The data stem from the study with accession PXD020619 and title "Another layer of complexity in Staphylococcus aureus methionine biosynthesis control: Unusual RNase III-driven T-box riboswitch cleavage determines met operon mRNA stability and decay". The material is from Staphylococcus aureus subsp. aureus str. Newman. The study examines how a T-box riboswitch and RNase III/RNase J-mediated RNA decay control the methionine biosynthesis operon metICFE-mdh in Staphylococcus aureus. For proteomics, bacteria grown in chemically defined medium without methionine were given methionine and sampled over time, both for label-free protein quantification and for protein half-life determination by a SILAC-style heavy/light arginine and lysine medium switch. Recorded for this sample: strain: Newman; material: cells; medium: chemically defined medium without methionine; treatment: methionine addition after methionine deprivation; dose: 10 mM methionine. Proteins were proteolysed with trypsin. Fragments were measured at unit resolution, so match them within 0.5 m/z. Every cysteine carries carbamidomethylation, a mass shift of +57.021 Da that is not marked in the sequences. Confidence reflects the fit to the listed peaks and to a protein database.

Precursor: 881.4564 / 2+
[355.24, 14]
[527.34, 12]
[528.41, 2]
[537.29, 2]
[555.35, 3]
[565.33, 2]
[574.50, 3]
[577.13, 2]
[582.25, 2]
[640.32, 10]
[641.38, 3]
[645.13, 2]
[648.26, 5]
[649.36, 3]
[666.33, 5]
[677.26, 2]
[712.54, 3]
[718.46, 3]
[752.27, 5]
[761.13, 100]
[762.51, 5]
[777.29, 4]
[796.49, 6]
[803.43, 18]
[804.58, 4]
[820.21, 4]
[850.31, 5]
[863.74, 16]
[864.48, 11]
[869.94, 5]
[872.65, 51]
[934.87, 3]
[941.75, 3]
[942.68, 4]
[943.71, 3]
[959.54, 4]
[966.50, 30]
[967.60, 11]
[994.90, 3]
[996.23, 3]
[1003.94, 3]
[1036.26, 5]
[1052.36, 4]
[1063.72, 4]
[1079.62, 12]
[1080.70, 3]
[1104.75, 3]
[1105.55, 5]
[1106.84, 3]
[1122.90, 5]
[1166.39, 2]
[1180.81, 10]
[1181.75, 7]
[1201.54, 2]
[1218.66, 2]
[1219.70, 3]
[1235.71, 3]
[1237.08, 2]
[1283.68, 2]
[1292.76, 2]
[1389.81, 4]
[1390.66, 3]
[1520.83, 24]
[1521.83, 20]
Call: QLPNETIYYLGDIGR(+10.01)
Match confidence: almost certain, 99%
Runners-up: none found
Molecular formula: C73[13C]6H122N16[15N]4O25
Precursor mass error: +0.6 ppm
Share of listed intensity explained: 69%
Backbone bonds with an ion: 9 of 14
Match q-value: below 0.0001
Protein: Glutamate racemase (murI, A6QG53)
Protein positions: 24-38
Neutral mass: 1760.898 Da
Marked peaks: 355.24 [y3]; 527.34 [y5]; 528.41 [y5 iso1]; 565.33 [b5-NH3]; 582.25 [b5]; 640.32 [y6]; 641.38 [y6 iso1]; 666.33 [b6-NH3]; 712.54 [y12^2]; 761.13 [y13^2]; 796.49 [b7]; 803.43 [y7]; 804.58 [y7 iso1]; 872.65 [parent-H2O^2]; 959.54 [b8]; 966.50 [y8]; 967.60 [y8 iso1]; 1079.62 [y9]; 1080.70 [y9 iso1]; 1105.55 [b9-NH3]; 1180.81 [y10]; 1181.75 [y10 iso1]; 1218.66 [b10-NH3]; 1235.71 [b10]; 1389.81 [b12-H2O]; 1520.83 [y13 or b13]